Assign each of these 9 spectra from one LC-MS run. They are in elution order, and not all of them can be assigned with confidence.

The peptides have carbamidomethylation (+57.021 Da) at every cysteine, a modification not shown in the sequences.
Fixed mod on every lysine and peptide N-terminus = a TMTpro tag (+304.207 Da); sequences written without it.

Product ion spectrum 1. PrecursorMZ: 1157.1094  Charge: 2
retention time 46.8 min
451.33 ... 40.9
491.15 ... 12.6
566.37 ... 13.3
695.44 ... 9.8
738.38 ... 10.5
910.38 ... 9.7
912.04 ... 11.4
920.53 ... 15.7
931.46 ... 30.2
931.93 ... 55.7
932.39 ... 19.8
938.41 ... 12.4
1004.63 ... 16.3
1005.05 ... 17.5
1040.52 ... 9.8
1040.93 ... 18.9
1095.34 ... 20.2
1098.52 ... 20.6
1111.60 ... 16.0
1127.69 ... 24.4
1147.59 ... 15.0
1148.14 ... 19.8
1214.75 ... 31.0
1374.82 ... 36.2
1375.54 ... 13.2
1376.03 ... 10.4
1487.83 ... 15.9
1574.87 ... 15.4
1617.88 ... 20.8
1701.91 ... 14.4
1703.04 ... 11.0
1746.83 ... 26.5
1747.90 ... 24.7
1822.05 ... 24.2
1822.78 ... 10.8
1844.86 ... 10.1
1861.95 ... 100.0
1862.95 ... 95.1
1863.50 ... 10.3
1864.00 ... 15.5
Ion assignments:
  451.33 y1 +K
  566.37 y2 +D
  695.44 y3 +E
  1127.69 y4 +K
  1214.75 y5 +S
  1374.82 y6 +C
  1487.83 y7 +L
  1574.87 y8 +S
  1822.05 y10 +SC
  738.38 b4
  938.41 b6 +SL
  1098.52 b7 +C
  1617.88 b9 +SK
  1746.83 b10 +E
  1861.95 b11 +D
  931.93 b11²⁺
  920.53 b6-H2O
  1844.86 b11-NH3
  1147.59 prec-H2O²⁺
  1747.90 b10+i
  1862.95 b11+i
Peptide matches:
#1 GESCSLCSKEDK with an M+1 precursor [0.99]

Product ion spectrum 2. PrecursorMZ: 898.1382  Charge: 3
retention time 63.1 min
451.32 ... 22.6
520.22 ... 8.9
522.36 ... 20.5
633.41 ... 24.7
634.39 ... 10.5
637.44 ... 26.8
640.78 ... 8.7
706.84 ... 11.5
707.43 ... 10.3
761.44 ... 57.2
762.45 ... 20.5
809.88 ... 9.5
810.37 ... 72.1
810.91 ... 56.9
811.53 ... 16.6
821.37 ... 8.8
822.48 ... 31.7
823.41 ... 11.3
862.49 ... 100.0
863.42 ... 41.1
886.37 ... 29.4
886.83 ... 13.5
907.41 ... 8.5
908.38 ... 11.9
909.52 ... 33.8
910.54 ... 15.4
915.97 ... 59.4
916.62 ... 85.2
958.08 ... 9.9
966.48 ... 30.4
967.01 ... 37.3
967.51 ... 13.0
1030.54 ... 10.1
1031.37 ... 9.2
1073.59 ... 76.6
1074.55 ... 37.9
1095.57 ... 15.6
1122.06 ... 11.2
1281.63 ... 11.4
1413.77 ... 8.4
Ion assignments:
  451.32 y1 +K
  522.36 y2 +A
  637.44 y3 +N[+0.9840]
  822.48 y5 +GQ
  909.52 y6 +S
  1095.57 y7 +W
  640.78 y9²⁺ +GQ
  810.37 y12²⁺ +PNQ
  915.97 y14²⁺ +PN
  966.48 y15²⁺ +T
  1030.54 y16²⁺ +Q
  520.22 b2 +SQ
  633.41 b3 +I
  761.44 b4 +Q
  862.49 b5 +T
  1073.59 b7 +PN
  706.84 b10²⁺ +PNQ
  907.41 y14-NH3²⁺ or y14-H2O²⁺
  634.39 b3+i
  762.45 b4+i
  823.41 y5+i
  863.42 b5+i
  910.54 y6+i
  1074.55 b7+i
Peptide matches:
#1 SQIQTPNPNQGQWSGQN[+0.9840]AK [0.95]

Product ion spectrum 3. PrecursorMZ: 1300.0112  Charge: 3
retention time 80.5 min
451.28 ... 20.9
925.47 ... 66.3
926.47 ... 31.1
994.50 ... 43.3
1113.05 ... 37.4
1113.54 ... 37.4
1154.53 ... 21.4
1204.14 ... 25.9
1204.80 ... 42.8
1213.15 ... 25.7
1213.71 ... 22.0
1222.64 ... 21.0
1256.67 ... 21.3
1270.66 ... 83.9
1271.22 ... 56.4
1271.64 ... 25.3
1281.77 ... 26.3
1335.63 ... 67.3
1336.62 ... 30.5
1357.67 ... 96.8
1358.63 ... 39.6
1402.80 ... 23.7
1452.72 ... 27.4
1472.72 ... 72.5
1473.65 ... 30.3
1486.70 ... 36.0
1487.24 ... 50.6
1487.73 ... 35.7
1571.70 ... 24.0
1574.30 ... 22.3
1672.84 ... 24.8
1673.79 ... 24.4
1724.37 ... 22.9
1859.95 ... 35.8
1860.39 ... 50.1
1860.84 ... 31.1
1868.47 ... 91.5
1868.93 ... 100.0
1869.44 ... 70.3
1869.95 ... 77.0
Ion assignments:
  451.28 y1 +K
  994.50 y6
  1256.67 y8 +YV
  1357.67 y9 +T
  1472.72 y10 +D
  1571.70 y11 +V
  1672.84 y12 +T
  1281.77 y17²⁺
  1487.24 y21²⁺
  925.47 b6
  1335.63 b10
  1113.05 b15²⁺
  1213.15 b17²⁺ +TV
  1270.66 b18²⁺ +D
  1402.80 b20²⁺ +TY
  1452.72 b21²⁺ +V
  1154.53 b16-H2O²⁺
  1204.14 b17-H2O²⁺
  1222.64 y16-NH3²⁺ or y16-H2O²⁺
  926.47 b6+i
  1336.62 b10+i
  1358.63 y9+i
  1473.65 y10+i
  1673.79 y12+i
Peptide matches:
#1 SVTAFDSAHDTEKNLTVDTYVNENGEK with an M+1 precursor [0.80]
#2 SVTAFDSAHDTEKN[+0.9840]LTVDTYVNENGEK [0.05]
Deamidation and a 13C precursor both add about 1 Da.

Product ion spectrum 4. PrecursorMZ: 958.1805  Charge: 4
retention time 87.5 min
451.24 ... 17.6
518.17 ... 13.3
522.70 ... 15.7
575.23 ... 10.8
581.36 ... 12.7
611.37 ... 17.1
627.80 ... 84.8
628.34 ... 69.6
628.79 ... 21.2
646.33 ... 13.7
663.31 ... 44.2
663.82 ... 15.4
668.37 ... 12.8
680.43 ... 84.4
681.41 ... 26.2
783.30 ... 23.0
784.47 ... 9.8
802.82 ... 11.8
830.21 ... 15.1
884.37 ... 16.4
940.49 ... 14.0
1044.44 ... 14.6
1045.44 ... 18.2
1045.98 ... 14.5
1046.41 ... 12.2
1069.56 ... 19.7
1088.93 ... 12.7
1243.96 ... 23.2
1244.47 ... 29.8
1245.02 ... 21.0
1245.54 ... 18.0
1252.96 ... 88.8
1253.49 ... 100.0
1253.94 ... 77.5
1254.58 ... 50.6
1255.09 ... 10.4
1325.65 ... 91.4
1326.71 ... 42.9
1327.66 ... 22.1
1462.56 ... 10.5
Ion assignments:
  451.24 y1 +K
  611.37 y2 +C
  668.37 y3 +G
  783.30 y4 +N[+0.9840]
  884.37 y5 +T
  1044.44 y6 +C
  522.70 y6²⁺
  802.82 y11²⁺
  1045.44 y15²⁺
  1088.93 y16²⁺ +S
  1253.49 y19²⁺ +PCA
  581.36 b2 +LY
  680.43 b3 +V
  940.49 b5 +PY
  1069.56 b6 +E
  627.80 b8²⁺ +QG
  1325.65 b9 +A
  1243.96 y19-H2O²⁺
  663.31 b9²⁺ or b3-NH3
  681.41 b3+i
  784.47 y4+i
  1326.71 b9+i
Peptide matches:
#1 LYVPYEQGAPCASCPNNCDDGLCTN[+0.9840]GCK [0.98]

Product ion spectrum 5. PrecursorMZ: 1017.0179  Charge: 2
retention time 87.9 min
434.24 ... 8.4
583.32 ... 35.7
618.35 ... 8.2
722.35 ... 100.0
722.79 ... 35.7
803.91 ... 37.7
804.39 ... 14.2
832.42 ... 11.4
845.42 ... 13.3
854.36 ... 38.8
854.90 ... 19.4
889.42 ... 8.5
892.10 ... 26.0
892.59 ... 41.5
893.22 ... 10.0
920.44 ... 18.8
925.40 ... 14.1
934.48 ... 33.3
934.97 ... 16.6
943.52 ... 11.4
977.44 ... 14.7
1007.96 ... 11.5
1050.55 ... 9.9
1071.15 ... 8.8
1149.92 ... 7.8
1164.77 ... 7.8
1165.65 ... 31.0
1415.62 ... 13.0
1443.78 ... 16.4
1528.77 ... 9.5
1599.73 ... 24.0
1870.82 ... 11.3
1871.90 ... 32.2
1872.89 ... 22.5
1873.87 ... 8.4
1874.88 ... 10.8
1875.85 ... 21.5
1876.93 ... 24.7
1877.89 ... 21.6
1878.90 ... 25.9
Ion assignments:
  1415.62 y8
  1528.77 y9 +L
  1599.73 y10 +A
  434.24 b1 +E
  618.35 b3 +AL
  1050.55 b4 +K
  1165.65 b5 +D
  583.32 b5²⁺
  1443.78 b7 +YD
  722.35 b7²⁺
  803.91 b8²⁺ +Y
  854.36 b9²⁺ +T
  934.48 b10²⁺ +C
  1007.96 prec-H2O²⁺
Peptide matches:
#1 EALKDYDYTCF [0.99]

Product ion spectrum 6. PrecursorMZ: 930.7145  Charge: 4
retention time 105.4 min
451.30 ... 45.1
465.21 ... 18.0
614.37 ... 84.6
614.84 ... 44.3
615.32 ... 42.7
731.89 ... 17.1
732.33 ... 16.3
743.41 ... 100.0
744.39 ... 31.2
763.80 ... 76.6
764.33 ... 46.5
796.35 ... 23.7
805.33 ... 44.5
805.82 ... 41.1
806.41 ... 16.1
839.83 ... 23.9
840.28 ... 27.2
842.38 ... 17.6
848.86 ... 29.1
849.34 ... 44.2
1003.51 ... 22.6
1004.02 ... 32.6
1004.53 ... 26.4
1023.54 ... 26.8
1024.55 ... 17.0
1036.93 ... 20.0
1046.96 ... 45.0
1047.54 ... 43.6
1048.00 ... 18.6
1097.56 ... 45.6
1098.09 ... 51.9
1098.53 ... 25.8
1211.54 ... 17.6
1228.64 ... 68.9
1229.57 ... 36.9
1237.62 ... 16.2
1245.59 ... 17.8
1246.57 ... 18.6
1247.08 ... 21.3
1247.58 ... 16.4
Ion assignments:
  451.30 y1 +K
  614.37 y2 +Y
  743.41 y3 +E
  842.38 y4 +V
  1228.64 y8
  614.84 y8²⁺
  731.89 y10²⁺ +YA
  1004.02 y15²⁺
  1046.96 y16²⁺ +S
  1097.56 y17²⁺ +T
  465.21 b1 +C
  1023.54 b7
  1036.93 b17²⁺
  1247.08 b21²⁺
  848.86 b14-H2O²⁺
  1237.62 b21-H2O²⁺
  1211.54 b20²⁺ or y8-NH3
  744.39 y3+i
  1024.55 b7+i
  1229.57 y8+i
Peptide matches:
#1 CGPPPPIDN[+0.9840]GDTTSFPLSVYAPDSSVEYK [0.70]

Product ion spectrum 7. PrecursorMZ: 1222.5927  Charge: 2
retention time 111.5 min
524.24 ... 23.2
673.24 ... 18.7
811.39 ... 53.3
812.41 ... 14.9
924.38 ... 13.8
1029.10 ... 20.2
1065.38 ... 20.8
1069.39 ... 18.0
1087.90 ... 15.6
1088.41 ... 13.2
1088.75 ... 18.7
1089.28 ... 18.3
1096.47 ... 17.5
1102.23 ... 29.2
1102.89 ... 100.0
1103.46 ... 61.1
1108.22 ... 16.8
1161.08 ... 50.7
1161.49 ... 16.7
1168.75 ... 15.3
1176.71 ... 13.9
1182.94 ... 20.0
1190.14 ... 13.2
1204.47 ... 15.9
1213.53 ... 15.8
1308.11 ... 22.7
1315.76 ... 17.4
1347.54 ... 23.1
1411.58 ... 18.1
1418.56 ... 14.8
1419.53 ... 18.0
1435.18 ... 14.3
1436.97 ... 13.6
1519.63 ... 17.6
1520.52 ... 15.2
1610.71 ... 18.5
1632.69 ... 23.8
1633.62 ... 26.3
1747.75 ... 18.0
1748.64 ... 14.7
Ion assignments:
  524.24 y4
  1347.54 y11
  1418.56 y12 +A
  1519.63 y13 +T
  1632.69 y14 +L
  1747.75 y15 +D
  811.39 b4
  924.38 b5 +L
  1096.47 b7 +TA
  1411.58 b10 +SNN
  812.41 b4+i
  1520.52 y13+i
  1633.62 y14+i
  1748.64 y15+i
Peptide matches:
#1 DYLDLTASNNFFVDDYAR with an M+1 precursor [0.90]

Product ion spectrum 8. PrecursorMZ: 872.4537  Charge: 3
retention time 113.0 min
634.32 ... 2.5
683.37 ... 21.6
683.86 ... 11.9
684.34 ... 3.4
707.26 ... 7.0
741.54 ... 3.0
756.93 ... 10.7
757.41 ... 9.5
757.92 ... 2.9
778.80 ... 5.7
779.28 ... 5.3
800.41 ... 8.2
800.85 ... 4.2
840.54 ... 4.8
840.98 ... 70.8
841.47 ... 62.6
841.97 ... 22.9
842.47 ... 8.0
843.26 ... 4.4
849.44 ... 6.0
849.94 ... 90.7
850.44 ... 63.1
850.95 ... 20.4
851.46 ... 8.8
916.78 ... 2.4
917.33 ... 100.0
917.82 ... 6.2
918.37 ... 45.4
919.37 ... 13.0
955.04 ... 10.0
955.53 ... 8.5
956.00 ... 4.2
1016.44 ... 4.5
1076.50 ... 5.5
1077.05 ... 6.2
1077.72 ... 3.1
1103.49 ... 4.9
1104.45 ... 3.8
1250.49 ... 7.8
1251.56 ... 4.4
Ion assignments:
  707.26 y6
  917.33 y8 +PI
  1103.49 y10 +SV
  1250.49 y11 +F
  683.37 b10²⁺
  756.93 b11²⁺ +F
  849.94 b13²⁺ +SV
  955.04 b15²⁺ +PI
  1076.50 b17²⁺ +DQ
  840.98 b13-H2O²⁺
  800.41 y14²⁺ or b12²⁺
  1104.45 y10+i
  1251.56 y11+i
Peptide matches:
#1 SLGLPEN[+0.9840]HIVFSVPIDQCIDG [0.60]

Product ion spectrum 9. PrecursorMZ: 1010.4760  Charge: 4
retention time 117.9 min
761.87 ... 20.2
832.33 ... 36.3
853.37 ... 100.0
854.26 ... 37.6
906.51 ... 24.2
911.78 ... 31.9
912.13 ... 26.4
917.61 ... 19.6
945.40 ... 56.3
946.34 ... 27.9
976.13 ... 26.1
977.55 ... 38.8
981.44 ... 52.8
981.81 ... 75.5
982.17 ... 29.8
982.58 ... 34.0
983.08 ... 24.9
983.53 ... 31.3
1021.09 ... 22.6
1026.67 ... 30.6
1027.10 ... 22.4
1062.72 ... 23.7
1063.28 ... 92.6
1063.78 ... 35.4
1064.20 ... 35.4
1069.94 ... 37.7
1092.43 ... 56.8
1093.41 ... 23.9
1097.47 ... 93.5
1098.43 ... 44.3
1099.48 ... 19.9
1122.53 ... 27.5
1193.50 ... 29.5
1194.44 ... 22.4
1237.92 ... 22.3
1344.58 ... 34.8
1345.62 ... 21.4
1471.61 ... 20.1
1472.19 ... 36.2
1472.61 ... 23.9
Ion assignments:
  832.33 y7
  945.40 y8 +I
  1092.43 y9 +F
  1193.50 y10 +T
  1063.78 y15²⁺
  1471.61 y22²⁺
  981.81 y22³⁺
  853.37 b4
  1097.47 b6 +PF
  761.87 b10²⁺
  854.26 b4+i
  946.34 y8+i
  1093.41 y9+i
  1098.43 b6+i
Peptide matches:
#1 CCDLPFPEQACCAEEEKLTFIN[+0.9840]DLCGPR [0.70]
#2 CCDLPFPEQACCAEEEKLTFINDLCGPR[+0.9840] [0.10]
Localization is not certain.

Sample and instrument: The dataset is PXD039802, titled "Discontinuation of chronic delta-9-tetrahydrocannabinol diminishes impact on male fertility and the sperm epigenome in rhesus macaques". The sample originates from Macaca mulatta. The proteins had been digested by trypsin. Instrument = Orbitrap Fusion. Expect fragment mass errors of up to 0.5 m/z.